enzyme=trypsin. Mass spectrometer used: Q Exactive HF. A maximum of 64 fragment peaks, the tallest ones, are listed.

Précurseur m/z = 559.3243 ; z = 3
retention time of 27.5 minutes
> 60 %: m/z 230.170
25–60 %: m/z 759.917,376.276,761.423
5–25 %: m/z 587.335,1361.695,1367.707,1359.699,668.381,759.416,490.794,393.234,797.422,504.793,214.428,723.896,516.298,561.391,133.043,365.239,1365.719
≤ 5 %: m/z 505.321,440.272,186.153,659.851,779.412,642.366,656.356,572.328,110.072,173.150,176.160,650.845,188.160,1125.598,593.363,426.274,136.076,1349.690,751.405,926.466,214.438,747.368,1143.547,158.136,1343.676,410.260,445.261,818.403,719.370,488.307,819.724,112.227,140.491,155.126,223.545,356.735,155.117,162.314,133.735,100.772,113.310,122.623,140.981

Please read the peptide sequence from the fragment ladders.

A neutral mass of 1674.951 Da follows from the precursor at m/z 559.3243 with charge 3+.

Starting from water plus a proton (19.018), the y series reads from the C-terminus:
y1 376.276: +357.258 = K(+229.16)
y2 505.321: +129.045 = E
y3 668.381: +163.060 = Y
y4 797.422: +129.041 = E
y5 926.466: +129.044 = E
Gap between the last y ion and the whole peptide (MH+): 749.49 = a gap that fits K(+229.16) + Y, after taking off the terminal +229.16 (order open)

Together the steps give <749.49>EEYEK[+229.1629], with each open stretch written as its mass.

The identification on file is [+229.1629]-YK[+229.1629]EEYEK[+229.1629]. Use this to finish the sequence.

749.49 Da is [+229.1629]-YK[+229.1629], whose residues add up to 749.484.
Whole peptide: calculated 1674.944 Da, measured 1674.951.

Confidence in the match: very high
Ion assignments: 136.076 [Y immonium], 230.170 [tag ion], 365.239 [a_1], 376.276 [y_1], 393.234 [b_1], 440.272 [b_3++], 504.793 [b_4++], 505.321 [y_2], 642.366 [y_6++], 650.845 [b_6++], 668.381 [y_3], 779.412 [y_4-H2O], 797.422 [y_4], 926.466 [y_5]